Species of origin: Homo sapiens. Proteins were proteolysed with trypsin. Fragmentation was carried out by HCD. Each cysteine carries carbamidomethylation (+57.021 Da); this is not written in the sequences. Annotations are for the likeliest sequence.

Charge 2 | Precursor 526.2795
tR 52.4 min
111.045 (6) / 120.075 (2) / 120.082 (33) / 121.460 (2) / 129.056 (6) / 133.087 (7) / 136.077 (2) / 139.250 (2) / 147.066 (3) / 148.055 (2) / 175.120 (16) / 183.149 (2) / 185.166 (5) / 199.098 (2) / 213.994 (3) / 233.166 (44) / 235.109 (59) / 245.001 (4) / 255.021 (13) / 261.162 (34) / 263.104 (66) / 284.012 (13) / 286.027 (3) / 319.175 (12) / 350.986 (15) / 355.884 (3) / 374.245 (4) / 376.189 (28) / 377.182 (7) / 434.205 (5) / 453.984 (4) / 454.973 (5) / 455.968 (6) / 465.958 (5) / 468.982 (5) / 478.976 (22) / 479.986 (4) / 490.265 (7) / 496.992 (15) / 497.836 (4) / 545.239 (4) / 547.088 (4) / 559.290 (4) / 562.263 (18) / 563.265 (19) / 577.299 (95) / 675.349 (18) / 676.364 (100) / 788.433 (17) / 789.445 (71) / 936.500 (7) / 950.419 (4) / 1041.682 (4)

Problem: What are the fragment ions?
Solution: immonium F (120.082), y1 (175.120), FL-CO internal (233.166), a2 (235.109), FL internal (261.162), b2 (263.104), b3 (376.189), y3 (377.182), y4 (490.265), y5-H2O (559.290), y5 (577.299), y6 (676.364), y7 (789.445)

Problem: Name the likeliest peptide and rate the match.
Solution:
1. DFLVSISDR [0.99]

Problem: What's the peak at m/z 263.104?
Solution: mz=263.104; ion=b2; description=the first 2 residues (DF), charge 1+

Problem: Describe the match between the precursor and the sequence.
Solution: With a calculated m/z of 526.2746, the error comes to +9.4 ppm.